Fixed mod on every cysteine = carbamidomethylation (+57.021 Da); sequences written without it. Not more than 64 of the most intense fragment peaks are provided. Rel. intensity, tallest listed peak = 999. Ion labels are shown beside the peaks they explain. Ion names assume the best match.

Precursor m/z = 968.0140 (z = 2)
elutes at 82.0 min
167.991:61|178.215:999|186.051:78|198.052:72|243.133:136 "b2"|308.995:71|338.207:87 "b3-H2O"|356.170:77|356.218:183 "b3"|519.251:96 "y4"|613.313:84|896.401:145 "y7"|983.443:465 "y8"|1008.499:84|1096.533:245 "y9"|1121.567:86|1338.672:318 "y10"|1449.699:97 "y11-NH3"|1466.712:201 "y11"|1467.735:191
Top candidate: ELLLQK[GG]LSTFEETNR, very high
Chemical formula: C84H139N23O29; Monoisotopic mass: 1934.0109 Da; Explained intensity: 52%; From protein: Outer dense fiber protein 2 (ODF2, Q5BJF6); Neutral mass: 1934.013 Da; Residues the ladder does not order: E1-L2, T9-E11, E12-R15

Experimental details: organism=Homo sapiens. For digestion, trypsin was used. Spectra from Orbitrap Fusion Lumos, fragmentation method HCD.